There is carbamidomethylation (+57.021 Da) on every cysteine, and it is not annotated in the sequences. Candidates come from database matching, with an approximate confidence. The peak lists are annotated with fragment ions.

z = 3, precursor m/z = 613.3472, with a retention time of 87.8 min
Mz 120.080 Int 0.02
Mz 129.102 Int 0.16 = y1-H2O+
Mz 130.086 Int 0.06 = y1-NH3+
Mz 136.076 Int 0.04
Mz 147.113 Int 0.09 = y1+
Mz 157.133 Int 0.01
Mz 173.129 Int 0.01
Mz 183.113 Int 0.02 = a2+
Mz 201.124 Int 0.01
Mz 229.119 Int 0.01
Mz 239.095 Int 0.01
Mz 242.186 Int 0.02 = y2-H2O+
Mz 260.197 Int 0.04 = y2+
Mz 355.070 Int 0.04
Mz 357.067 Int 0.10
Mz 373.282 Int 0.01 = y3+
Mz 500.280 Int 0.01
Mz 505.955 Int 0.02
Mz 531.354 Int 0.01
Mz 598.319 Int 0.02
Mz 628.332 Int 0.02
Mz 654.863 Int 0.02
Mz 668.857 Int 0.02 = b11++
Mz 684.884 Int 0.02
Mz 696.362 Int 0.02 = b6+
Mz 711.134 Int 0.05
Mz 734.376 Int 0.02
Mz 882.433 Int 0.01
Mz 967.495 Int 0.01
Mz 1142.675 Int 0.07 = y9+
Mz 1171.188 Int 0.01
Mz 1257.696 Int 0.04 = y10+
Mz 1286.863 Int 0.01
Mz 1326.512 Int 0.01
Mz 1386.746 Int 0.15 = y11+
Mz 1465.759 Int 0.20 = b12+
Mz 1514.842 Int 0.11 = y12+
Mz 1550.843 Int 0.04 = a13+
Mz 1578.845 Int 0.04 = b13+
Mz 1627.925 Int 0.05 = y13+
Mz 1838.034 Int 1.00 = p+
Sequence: [-17.0265]-QVIKEDLEREIEILK
ID confidence: 99%
Chemical formula: C82H140N20O27
Calculated mass: 1837.0197 Da
Mass error: +0.0 ppm
Explained intensity: 81%
Bonds covered: 9 of 14
Protein's organism: Plasmodium falciparum
Neutral mass: 1837.020 Da

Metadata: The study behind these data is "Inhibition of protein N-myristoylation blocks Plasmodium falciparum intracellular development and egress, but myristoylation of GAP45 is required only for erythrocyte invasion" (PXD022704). The sample derives from Plasmodium falciparum 3D7. Recorded for this sample: strain: 3D7; material: schizont-stage parasites (saponin-lysed infected erythrocytes); treatment: vehicle (DMSO); time: 11 hours labelling, 34 to 45 hours post-invasion; medium: RPMI 1640 with Albumax II; extract: YnMyr-labelled proteins, neutravidin enriched. Digestion enzyme: trypsin. Instrument = Q Exactive.